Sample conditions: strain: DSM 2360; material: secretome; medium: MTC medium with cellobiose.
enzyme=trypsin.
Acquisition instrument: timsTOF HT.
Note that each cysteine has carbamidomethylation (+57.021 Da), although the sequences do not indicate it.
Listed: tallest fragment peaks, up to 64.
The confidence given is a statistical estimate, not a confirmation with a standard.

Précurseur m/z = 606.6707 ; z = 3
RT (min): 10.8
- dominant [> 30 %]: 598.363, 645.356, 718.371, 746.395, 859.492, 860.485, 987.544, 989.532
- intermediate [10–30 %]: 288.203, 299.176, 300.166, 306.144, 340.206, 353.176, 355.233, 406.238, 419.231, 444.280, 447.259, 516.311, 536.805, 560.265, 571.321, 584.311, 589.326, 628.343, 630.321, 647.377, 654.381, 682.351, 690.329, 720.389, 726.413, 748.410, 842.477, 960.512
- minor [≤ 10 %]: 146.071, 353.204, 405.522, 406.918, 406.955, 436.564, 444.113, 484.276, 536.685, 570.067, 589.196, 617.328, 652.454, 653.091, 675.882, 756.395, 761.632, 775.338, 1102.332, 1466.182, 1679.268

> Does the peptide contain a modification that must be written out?
No modification to report.

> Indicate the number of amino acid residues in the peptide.
It has 16 residues.

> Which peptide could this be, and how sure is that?
YAALGLEIQLTELDIR 99%

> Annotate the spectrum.
y_5	645.356
y_6	746.395
y_8	987.544
b_7	718.371
y_7	859.492
y_4	516.311
internal-IQL	355.233
b_3	306.144
y_7-17	842.477
y_2	288.203
b_6-18	571.321
b_6	589.326
y_5-17	628.343
b_4	419.231
y_13-17^2	748.410
internal-LEIQ	484.276

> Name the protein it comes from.
Beta-xylanase (Cthe_1838, A3DGI0), residues 458 to 473.